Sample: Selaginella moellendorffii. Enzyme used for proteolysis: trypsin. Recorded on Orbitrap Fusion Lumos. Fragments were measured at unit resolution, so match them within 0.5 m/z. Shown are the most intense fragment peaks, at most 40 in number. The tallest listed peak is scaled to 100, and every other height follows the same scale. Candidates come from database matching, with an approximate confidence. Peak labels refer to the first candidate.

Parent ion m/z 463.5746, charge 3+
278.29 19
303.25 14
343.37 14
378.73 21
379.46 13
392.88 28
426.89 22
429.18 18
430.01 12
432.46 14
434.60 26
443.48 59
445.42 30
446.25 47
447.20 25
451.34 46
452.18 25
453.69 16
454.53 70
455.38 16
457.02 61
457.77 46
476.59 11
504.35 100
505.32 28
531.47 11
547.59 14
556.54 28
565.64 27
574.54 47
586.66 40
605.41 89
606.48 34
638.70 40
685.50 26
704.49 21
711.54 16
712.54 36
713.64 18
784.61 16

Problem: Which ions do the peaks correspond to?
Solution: 278.29 [y_2], 504.35 [y_4], 605.41 [y_5], 303.25 [y_5^2], 704.49 [y_6], 574.54 [y_10^2], 638.70 [y_11^2], 685.50 [b_6], 343.37 [b_6^2], 784.61 [b_7], 392.88 [b_7^2], 443.48 [b_8^2], 547.59 [b_10-H2O^2], 556.54 [b_10^2 or b_5], 457.77 [precursor-H2O^3], 505.32 [y_4 13C], 606.48 [y_5 13C]

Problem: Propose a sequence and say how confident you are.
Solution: LKQGEEVTPEMK
Confidence in the match: very strong

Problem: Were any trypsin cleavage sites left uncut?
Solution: The chain stayed uncut after K2, which makes 1.

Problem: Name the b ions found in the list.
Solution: b6, b7 and b8.

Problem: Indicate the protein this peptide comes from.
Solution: 60S ribosomal protein L6 (SELMODRAFT_272281, D8TAJ3), residues 116 to 127; the same sequence is also encoded elsewhere (other genes: 1).

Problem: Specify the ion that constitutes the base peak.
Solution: For m/z 504.35, the assignment is y_4: the last 4 residues (PEMK), charge 1+.